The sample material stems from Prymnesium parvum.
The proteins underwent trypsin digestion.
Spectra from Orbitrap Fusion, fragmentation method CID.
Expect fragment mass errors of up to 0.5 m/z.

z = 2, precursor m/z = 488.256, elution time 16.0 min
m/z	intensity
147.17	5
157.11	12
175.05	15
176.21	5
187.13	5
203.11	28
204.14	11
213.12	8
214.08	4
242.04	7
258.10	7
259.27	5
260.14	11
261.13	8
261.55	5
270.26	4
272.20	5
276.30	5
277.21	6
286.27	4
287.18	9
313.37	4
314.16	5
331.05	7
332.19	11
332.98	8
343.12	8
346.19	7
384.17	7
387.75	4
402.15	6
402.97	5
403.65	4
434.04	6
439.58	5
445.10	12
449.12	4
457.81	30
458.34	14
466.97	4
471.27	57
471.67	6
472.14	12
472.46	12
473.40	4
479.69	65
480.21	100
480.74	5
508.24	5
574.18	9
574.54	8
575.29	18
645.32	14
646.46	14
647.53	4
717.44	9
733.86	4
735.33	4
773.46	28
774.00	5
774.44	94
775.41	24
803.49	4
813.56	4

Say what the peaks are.
147.17 -> y1 +K; 204.14 -> y2 +G; 332.19 -> y3 +Q; 574.18 -> y5 +EI; 645.32 -> y6 +A; 773.46 -> y8 +GA; 203.11 -> b2 +TT; 260.14 -> b3 +G; 402.15 -> b5 +AA; 187.13 -> y2-NH3; 242.04 -> b3-H2O; 384.17 -> b5-H2O; 175.05 -> a2; 479.69 -> parent-H2O++; 480.21 -> parent-NH3++

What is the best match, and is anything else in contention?
1. TTGAAEIQGK | 99%

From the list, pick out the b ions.
b2, b3 and b5.

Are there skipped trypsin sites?
Missed sites: 0.